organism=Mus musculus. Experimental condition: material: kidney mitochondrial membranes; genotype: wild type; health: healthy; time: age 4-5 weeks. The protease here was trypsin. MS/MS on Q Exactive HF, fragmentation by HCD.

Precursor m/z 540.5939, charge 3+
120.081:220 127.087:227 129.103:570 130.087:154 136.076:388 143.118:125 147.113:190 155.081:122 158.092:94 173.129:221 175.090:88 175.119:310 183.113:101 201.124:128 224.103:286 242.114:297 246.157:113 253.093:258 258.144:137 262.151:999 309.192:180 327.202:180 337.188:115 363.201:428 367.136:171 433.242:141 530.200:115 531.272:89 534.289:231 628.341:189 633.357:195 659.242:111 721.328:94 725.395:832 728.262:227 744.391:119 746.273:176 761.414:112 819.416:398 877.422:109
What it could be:
1. DHNYESIQVTSAQK: 99%
Mods: none | Formula: C68H106N20O26 | Calculated monoisotopic mass: 1618.7587 Da | Intensity explained: 36% | Bonds covered: 10 of 13 | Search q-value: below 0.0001 | Species: Mus musculus | Precursor neutral mass: 1618.760 Da | Cleavage: one end was not made by the enzyme | Order not shown by the fragments: D1-H2, S11-Q13
Fragment matches:
- y1-H2O, 129.10
- y1-NH3, 130.09
- imm Y, 136.08
- y1, 147.11
- b2, 253.09
- y2-NH3, 258.14
- b3, 367.14
- y4, 433.24
- b4, 530.20
- y5, 534.29
- y6, 633.36
- b5, 659.24
- b6-H2O, 728.26
- y7-NH3, 744.39
- b6, 746.27
- y7, 761.41